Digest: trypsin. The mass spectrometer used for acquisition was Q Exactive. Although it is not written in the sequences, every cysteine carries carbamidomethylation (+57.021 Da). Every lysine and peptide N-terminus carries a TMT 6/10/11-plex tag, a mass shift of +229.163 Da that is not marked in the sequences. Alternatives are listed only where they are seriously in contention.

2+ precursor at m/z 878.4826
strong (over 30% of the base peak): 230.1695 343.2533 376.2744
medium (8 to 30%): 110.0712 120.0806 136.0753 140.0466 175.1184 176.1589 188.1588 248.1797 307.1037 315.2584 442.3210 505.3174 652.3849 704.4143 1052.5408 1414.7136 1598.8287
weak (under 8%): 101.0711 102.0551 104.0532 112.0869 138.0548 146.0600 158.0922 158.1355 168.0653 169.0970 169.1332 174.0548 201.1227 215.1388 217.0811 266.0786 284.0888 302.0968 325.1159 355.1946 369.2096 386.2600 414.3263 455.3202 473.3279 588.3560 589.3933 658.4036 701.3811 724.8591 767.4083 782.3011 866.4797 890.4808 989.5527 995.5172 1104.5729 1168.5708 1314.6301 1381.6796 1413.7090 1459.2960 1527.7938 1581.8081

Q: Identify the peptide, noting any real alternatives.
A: IVFDGEVDFEK
Probability correct: 99%
Other contenders: none found

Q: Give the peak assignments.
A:
imm(E): 102.0551
imm(F): 120.0806
tag ion: 230.1695
internal-DGE-H2O: 284.0888
internal-DGE: 302.0968
a1: 315.2584
b1: 343.2533
y1: 376.2744
a2: 414.3263
b2: 442.3210
y2: 505.3174
b3: 589.3933
y3: 652.3849
b4: 704.4143
y4: 767.4083
y5: 866.4797
b6: 890.4808
b7: 989.5527
y6: 995.5172
y7: 1052.5408
b8: 1104.5729
y9: 1314.6301
y10: 1413.7090

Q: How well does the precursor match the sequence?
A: theoretical_mz=878.4821; error=+0.6 ppm.

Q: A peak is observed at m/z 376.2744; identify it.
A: The signal at m/z 376.2744 corresponds to y1, namely the last residue (K), charge 1+.